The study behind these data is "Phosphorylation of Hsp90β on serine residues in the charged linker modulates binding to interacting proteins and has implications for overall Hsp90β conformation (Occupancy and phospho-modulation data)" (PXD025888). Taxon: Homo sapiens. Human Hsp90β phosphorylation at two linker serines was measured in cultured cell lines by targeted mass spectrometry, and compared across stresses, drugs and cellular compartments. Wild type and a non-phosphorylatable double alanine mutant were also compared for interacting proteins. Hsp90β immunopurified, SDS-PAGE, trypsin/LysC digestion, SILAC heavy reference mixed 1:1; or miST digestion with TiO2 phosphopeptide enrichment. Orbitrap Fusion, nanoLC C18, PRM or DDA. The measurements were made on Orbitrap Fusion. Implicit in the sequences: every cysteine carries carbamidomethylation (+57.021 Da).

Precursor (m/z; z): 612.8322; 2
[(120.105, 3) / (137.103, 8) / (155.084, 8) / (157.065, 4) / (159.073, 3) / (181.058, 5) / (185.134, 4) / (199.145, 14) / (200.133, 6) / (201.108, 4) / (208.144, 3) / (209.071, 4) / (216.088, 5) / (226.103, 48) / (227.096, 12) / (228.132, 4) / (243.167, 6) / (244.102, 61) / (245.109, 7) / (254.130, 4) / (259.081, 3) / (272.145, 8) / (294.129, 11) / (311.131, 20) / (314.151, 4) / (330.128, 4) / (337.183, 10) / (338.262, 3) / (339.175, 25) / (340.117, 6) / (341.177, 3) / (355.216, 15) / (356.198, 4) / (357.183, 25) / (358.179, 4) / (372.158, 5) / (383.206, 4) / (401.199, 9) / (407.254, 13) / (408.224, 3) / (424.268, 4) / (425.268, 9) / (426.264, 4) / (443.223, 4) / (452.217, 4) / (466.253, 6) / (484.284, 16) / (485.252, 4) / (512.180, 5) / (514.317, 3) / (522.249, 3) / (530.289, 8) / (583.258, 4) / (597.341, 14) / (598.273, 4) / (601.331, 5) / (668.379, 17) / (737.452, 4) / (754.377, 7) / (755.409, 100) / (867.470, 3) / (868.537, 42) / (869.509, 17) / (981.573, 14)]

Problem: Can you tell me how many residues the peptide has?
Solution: Its length is 11 residues.

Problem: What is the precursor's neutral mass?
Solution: Computed: 1223.650 Da. Method: (m/z − 1.00728) × 2.

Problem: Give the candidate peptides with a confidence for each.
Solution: ENLISALEEAK(+8)
Posterior probability: 99%

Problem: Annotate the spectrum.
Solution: int. AL 185.134, b2 244.102, b2 isotope 245.109, int. EEA 330.128, b3-18 339.175, y3 355.216, b3 357.183, int. ALEE 443.223, y4-18 466.253, y5 597.341, y6 668.379, y7 755.409, y9 981.573

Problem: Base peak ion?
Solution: That's y7 at m/z 755.409, in other words the last 7 residues (SALEEAK), charge 1+.

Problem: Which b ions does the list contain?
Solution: b2 and b3.

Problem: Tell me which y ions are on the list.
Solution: y3, y5, y6, y7 and y9.